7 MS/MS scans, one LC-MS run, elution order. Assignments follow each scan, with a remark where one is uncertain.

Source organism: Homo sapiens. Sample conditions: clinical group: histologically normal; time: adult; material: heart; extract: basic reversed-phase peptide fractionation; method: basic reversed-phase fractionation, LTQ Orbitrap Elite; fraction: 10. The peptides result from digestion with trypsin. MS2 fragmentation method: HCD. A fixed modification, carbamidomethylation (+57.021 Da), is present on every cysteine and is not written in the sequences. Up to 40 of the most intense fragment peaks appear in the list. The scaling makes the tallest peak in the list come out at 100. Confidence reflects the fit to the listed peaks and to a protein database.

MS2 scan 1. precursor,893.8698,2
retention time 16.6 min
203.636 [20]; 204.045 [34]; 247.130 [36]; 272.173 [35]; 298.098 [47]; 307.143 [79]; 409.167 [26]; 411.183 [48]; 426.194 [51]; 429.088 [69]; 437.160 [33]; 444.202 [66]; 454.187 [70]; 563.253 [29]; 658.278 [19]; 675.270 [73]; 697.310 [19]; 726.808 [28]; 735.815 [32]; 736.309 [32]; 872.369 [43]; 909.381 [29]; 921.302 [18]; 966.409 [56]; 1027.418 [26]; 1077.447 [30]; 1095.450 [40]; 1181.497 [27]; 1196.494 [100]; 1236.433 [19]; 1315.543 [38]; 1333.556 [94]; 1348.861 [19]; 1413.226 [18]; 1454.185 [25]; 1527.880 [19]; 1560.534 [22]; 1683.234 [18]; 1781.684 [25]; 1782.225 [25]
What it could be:
1. [+43.0058]-CLHHTEGPHCAHCK, probability 99%
Assignments:
m/z 1196.49: y10
m/z 1333.56: y11
m/z 307.14: y2
m/z 675.27: y5
m/z 454.19: b3
m/z 444.20: y3
m/z 966.41: y8
m/z 426.19: a3
m/z 298.10: int(HC)
m/z 1095.45: y9
m/z 1315.54: y11-H2O
m/z 204.05: b1
m/z 735.82: y12++
m/z 1077.45: y9-H2O
m/z 909.38: y7
m/z 726.81: y12-H2O++
m/z 658.28: y11-H2O++

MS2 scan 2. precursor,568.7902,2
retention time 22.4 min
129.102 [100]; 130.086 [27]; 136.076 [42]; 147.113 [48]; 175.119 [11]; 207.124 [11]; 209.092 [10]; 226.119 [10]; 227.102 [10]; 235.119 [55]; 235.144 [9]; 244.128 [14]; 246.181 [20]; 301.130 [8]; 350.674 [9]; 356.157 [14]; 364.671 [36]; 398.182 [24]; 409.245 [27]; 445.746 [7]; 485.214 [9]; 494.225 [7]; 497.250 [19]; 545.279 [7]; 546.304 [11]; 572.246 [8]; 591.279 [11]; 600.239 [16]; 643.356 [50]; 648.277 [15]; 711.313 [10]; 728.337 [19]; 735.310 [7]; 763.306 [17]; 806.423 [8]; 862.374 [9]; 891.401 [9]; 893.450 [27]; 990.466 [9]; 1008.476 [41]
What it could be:
1. KN[+0.9840]SYPHYVK, probability 99%
Assignments:
m/z 129.10: y1-H2O
m/z 235.12: int(PH)
m/z 643.36: y5
m/z 147.11: y1
m/z 136.08: Imm-Y
m/z 1008.48: y8
m/z 364.67: b6++
m/z 893.45: y7
m/z 409.25: y3
m/z 130.09: y1-NH3
m/z 398.18: int(YPH)
m/z 246.18: y2
m/z 497.25: int(PHYV)
m/z 728.34: b6
m/z 244.13: b2
m/z 356.16: b6-NH3++
m/z 591.28: b5
m/z 546.30: y4
m/z 207.12: int(PH-CO)
m/z 227.10: b2-NH3
m/z 226.12: b2-H2O
m/z 711.31: b6-NH3
m/z 990.47: b8
m/z 891.40: b7
m/z 485.21: int(SYPH)
m/z 301.13: int(HY)
m/z 806.42: y6
m/z 494.23: b4

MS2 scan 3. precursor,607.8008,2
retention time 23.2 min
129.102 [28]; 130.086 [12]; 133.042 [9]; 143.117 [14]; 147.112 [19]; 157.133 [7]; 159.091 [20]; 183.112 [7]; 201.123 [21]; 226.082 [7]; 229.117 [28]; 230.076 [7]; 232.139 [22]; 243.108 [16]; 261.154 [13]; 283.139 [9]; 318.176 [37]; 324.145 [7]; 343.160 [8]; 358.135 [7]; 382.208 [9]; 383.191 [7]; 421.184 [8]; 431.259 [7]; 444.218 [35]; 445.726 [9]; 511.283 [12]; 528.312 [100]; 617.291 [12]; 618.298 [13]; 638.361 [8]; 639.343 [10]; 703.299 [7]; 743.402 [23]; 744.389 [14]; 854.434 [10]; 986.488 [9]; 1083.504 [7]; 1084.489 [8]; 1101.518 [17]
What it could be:
1. IDNQ[+0.9840]SQPLGNK, probability 80%
2. IDN[+0.9840]QSQPLGNK, probability 5%
The peaks do not settle the modification site.
Assignments (first sequence):
m/z 528.31: y5
m/z 318.18: y3
m/z 229.12: b2
m/z 129.10: y1-H2O
m/z 743.40: y7
m/z 201.12: a2
m/z 147.11: y1
m/z 1101.52: y10
m/z 261.15: y2
m/z 511.28: y5-NH3
m/z 130.09: y1-NH3
m/z 854.43: y8-H2O
m/z 639.34: y6-NH3
m/z 382.21: int(PLGN)
m/z 986.49: y9
m/z 343.16: b3
m/z 1084.49: y10-NH3
m/z 1083.50: y10-H2O
m/z 230.08: int(DN)
m/z 431.26: y4

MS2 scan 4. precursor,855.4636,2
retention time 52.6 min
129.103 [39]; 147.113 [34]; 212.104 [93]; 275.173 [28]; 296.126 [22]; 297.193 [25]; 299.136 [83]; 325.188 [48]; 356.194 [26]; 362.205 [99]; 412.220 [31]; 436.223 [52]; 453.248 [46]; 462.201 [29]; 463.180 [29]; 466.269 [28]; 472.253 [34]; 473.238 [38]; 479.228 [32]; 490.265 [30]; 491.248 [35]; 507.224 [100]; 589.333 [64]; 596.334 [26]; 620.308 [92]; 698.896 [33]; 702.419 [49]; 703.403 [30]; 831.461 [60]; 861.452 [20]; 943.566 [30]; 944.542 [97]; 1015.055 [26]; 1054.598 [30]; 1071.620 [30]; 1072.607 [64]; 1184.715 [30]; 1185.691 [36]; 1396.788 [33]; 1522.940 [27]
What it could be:
1. EPSPNLQLQ[+0.9840]IVQSQK, probability 90%
Assignments:
m/z 507.22: b5-H2O
m/z 362.21: y3
m/z 944.54: y8
m/z 212.10: int(PN)
m/z 620.31: b6-H2O
m/z 299.14: int(SPN)
m/z 589.33: y5
m/z 1072.61: y9
m/z 831.46: y7
m/z 702.42: y6
m/z 325.19: int(PNL)
m/z 453.25: int(PNLQ)
m/z 129.10: y1-H2O
m/z 473.24: y4-NH3
m/z 1185.69: y10
m/z 472.25: y4-H2O
m/z 147.11: y1
m/z 698.90: y12++
m/z 1396.79: y12
m/z 412.22: int(SPNL)
m/z 490.27: y4
m/z 1054.60: y9-H2O
m/z 275.17: y2
m/z 356.19: int(NLQ)
m/z 296.13: b3-H2O
m/z 861.45: b8-H2O

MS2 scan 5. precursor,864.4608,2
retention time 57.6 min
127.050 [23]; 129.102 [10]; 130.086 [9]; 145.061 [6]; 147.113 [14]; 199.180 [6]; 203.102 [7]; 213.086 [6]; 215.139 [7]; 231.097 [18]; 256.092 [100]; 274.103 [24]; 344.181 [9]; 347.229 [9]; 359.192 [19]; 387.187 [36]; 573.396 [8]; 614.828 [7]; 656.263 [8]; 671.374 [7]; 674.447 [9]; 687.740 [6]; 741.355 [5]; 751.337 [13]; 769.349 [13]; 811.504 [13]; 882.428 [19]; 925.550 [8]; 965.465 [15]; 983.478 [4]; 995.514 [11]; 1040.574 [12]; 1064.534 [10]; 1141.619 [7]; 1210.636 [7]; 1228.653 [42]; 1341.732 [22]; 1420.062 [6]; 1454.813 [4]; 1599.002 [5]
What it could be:
1. [+43.0058]-TEIISTDNHTLLTVK, probability 99%
Assignments:
m/z 256.09: b2-H2O
m/z 1228.65: y11
m/z 387.19: b3
m/z 274.10: b2
m/z 1341.73: y12
m/z 359.19: a3
m/z 147.11: y1
m/z 811.50: y7
m/z 1040.57: y9
m/z 129.10: y1-H2O
m/z 347.23: y3
m/z 674.45: y6
m/z 130.09: y1-NH3
m/z 925.55: y8
m/z 573.40: y5
m/z 614.83: y11++
m/z 1210.64: y11-H2O
m/z 1141.62: y10
m/z 215.14: int(TL)
m/z 671.37: y12++
m/z 145.06: b1
m/z 1454.81: y13

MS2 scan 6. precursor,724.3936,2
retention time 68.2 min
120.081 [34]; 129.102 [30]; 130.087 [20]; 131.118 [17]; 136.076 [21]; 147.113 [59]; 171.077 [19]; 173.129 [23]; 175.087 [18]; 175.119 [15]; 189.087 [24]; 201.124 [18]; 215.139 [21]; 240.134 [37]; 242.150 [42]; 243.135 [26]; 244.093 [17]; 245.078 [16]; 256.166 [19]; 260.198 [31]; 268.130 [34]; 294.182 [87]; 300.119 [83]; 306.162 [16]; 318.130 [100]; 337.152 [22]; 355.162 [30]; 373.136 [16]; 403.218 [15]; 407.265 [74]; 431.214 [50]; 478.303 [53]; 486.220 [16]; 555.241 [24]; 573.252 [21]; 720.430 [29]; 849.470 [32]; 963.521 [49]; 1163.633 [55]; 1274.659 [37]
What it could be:
1. [+42.0106]-IESLNEEIAFLK, probability 90%
Assignments:
m/z 407.27: y3
m/z 147.11: y1
m/z 1163.63: y10
m/z 478.30: y4
m/z 963.52: y8
m/z 1274.66: y11-H2O
m/z 120.08: Imm-F
m/z 849.47: y7
m/z 260.20: y2
m/z 129.10: y1-H2O
m/z 720.43: y6
m/z 130.09: y1-NH3
m/z 486.22: int(LNEE)
m/z 373.14: int(NEE)

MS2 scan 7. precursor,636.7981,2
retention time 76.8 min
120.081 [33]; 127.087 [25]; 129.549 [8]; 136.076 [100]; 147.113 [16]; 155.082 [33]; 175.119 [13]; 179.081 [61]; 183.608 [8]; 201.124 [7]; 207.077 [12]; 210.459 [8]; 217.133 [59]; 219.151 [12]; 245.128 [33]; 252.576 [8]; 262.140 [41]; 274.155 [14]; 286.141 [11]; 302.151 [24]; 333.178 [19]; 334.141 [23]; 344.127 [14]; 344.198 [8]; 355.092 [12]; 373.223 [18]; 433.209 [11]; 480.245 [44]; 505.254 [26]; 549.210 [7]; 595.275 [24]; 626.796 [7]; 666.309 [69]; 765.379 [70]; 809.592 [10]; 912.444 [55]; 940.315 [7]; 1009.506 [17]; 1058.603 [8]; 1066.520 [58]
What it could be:
1. [+43.0058]-YGPFVADFADK, probability 99%
Assignments:
m/z 136.08: Imm-Y
m/z 765.38: y7
m/z 666.31: y6
m/z 179.08: a1
m/z 217.13: int(PF-CO)
m/z 1066.52: y10
m/z 912.44: y8
m/z 480.25: y4
m/z 262.14: y2
m/z 245.13: int(PF)
m/z 120.08: Imm-F
m/z 155.08: int(GP)
m/z 505.25: y9++
m/z 127.09: int(GP-CO)
m/z 302.15: int(GPF)
m/z 595.28: y5
m/z 334.14: int(ADF)
m/z 333.18: y3
m/z 1009.51: y9
m/z 147.11: y1
m/z 207.08: b1
m/z 286.14: int(VAD)
m/z 433.21: int(FVAD)
m/z 344.20: int(PFV)